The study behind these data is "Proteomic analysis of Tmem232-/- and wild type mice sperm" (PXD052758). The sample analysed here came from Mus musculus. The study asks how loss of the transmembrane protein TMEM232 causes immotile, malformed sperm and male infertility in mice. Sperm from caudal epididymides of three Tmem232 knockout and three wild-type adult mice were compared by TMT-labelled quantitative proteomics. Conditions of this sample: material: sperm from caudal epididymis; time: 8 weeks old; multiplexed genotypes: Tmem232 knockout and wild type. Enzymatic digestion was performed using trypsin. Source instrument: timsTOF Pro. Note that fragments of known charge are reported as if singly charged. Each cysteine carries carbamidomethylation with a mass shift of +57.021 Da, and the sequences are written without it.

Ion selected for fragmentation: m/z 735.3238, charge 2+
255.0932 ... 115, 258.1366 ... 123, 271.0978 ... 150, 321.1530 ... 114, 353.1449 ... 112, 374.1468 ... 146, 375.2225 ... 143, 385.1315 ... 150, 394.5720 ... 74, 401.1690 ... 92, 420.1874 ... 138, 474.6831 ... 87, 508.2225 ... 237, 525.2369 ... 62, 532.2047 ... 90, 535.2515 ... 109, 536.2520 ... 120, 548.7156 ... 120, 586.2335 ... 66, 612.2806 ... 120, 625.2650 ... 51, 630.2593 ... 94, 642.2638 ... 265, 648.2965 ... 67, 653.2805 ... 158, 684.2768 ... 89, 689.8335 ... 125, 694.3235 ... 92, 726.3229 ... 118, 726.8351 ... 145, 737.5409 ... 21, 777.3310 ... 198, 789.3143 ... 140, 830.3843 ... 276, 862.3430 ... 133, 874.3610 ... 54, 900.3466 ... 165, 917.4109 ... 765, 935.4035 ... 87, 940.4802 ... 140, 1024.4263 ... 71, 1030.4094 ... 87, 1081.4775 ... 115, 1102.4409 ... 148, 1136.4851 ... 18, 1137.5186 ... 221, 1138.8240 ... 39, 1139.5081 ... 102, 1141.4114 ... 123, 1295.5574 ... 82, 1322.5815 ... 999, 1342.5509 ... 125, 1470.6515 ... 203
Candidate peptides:
* FGQGYSHGTCVEK (very high, 99%)
Calculated mass: 1468.6405 Da; Precursor mass error: -5.1 ppm; Backbone bonds with an ion: 7 of 12; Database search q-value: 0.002; Protein: Saccharopine dehydrogenase-like oxidoreductase (Sccpdh, Q8R127); Taxon: Mus musculus; Order not fixed by the main ion series: G2-Q3, G4-Y5, G8-T9, V11-K13
Annotated peaks: 375.22 [y3], 535.25 [y4], 653.28 [b12-H2O++], 726.32 [parent-H2O++], 777.33 [b7], 830.38 [y7], 917.41 [y8], 935.40 [b9], 1137.52 [y10], 1322.58 [y12]